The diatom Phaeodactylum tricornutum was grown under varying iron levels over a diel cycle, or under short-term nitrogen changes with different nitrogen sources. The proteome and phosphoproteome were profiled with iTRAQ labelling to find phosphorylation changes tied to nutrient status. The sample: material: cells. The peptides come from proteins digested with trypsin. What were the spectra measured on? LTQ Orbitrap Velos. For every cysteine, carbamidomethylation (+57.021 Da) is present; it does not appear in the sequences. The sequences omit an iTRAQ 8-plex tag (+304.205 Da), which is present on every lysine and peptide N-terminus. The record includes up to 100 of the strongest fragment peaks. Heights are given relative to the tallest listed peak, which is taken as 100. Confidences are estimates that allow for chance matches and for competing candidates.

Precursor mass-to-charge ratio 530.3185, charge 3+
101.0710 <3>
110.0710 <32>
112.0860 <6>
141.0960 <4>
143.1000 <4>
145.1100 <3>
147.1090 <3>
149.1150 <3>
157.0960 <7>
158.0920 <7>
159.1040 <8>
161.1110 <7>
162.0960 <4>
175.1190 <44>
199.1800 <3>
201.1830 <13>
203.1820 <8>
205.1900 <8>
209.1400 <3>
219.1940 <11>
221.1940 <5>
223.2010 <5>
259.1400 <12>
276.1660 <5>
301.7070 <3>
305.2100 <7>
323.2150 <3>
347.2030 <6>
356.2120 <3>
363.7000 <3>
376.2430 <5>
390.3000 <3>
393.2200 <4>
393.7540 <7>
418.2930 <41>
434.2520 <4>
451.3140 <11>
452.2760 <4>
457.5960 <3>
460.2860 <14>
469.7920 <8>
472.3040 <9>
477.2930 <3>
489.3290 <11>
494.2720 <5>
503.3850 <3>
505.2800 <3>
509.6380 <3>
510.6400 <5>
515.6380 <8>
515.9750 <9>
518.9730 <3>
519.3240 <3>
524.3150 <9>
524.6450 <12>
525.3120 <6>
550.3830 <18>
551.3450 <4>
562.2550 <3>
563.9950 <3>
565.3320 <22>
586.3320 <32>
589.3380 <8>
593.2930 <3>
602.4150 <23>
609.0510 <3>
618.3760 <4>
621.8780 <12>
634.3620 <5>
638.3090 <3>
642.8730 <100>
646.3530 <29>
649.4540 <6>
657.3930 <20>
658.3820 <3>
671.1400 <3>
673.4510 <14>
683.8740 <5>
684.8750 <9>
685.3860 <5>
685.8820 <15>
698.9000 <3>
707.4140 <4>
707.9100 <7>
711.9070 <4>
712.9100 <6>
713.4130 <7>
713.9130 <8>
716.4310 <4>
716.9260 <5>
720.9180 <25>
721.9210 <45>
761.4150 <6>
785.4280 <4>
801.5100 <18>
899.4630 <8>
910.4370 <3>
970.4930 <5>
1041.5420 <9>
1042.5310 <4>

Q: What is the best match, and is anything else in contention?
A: LLAANRGEIATR (confidence 0.99)

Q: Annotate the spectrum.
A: 112.0860 (imm. R-NH3); 158.0920 (y1-NH3); 175.1190 (y1); 259.1400 (y2-NH3); 276.1660 (y2); 305.2100 (whole tag); 347.2030 (y3); 390.3000 (a1); 393.2200 (y7-NH3^2+); 418.2930 (b1); 460.2860 (y4); 472.3040 (b6^2+); 494.2720 (y9^2+); 503.3850 (a2); 524.3150 (precursor-H2O^3+); 524.6450 (precursor-NH3^3+); 565.3320 (b8^2+); 586.3320 (y11^2+); 589.3380 (y5); 602.4150 (b3); 621.8780 (b9^2+); 646.3530 (y6); 657.3930 (b10^2+); 673.4510 (b4); 707.9100 (b11^2+); 785.4280 (y7-NH3); 899.4630 (y8-NH3); 970.4930 (y9-NH3); 1041.5420 (y10-NH3)

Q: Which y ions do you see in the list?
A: y1, y2, y3, y4, y5, y6, y9 and y11.